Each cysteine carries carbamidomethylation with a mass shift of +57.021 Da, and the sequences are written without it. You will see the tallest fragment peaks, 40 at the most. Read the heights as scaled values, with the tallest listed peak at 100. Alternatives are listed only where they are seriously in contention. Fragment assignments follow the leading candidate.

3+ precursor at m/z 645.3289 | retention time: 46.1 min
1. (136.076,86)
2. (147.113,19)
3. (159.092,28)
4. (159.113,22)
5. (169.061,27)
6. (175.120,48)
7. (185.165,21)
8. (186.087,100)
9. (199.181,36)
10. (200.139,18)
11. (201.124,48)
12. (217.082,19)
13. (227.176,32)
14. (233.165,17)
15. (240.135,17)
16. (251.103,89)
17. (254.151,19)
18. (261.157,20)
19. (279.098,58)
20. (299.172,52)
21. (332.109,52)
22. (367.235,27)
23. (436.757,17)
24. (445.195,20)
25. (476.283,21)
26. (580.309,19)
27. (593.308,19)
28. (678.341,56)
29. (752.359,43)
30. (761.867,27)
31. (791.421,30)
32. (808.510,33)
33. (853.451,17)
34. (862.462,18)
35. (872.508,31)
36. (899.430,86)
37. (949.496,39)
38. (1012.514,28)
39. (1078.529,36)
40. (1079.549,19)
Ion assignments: y1 +K = 147.113, y3 +GG = 261.157, y5 +SK = 476.283, y7 +SD = 678.341, y8 +I = 791.421, y9 +A = 862.462, y10 +S = 949.496, y11 +E = 1078.529, y15++ = 761.867, b2 +AN = 186.087, b3 +L = 299.172, b2-NH3 = 169.061, int. SED = 332.109, int. ISED = 445.195
Proposed sequence: ANLISEDIESAISDSKGGK [high]
Mods: none
Precursor mass error: +0.4 ppm
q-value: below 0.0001
Protein's organism: Mus musculus
Neutral mass: 1932.965 Da

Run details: Organism of origin: Mus musculus. Sample details: strain: GAN-KP gastric cancer cells; material: extracellular vesicles from conditioned medium. Proteins were proteolysed with trypsin. MS used: Q Exactive.